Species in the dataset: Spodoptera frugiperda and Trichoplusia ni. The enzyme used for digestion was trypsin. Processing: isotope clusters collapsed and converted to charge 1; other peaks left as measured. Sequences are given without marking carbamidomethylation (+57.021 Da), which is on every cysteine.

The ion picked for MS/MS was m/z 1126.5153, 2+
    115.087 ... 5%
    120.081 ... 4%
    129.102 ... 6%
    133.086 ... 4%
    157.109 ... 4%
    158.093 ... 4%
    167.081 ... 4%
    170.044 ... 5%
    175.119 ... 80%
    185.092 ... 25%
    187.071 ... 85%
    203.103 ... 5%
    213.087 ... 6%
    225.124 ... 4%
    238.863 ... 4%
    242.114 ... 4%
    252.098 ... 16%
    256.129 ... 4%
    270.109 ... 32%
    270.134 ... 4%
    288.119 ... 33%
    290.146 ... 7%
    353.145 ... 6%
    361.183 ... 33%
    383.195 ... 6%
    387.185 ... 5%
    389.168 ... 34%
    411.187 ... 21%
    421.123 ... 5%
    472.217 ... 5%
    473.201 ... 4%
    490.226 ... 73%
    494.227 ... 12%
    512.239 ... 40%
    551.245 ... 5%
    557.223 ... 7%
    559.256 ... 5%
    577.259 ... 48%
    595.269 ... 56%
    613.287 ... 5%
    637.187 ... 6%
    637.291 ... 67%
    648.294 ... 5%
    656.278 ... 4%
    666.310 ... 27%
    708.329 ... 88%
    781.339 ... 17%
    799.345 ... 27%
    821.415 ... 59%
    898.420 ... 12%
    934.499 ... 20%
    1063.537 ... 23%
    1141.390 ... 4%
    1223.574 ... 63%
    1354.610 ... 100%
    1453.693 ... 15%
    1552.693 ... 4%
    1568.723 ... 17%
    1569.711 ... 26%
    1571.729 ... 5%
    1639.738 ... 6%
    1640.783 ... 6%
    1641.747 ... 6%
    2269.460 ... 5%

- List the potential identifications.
  [Gln->pyro-Glu]-QIGETTADVMCEILAFEADR
Confidence: 99%

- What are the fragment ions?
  [(1354.610, "y11"), (708.329, "y6"), (187.071, "int(GE)"), (175.119, "y1"), (490.226, "y4"), (637.291, "y5"), (1223.574, "y10"), (821.415, "y7"), (595.269, "b6-H2O"), (512.239, "b5"), (389.168, "int(GETT)"), (361.183, "y3"), (288.119, "int(GET)"), (270.109, "int(GET-H2O)"), (666.310, "b7-H2O"), (799.345, "b8"), (185.092, "int(TT-H2O)"), (1063.537, "y9"), (411.187, "b4"), (934.499, "y8"), (1568.723, "y13"), (781.339, "b8-H2O"), (1453.693, "y12"), (494.227, "b5-H2O"), (898.420, "b9"), (290.146, "y2"), (383.195, "a4"), (1639.738, "y14"), (421.123, "int(MCE)"), (613.287, "b6"), (203.103, "int(TT)"), (472.217, "y4-H2O"), (387.185, "int(TADV)"), (157.109, "y1-H2O"), (225.124, "b2"), (120.081, "F immonium"), (473.201, "y4-NH3"), (158.093, "y1-NH3")]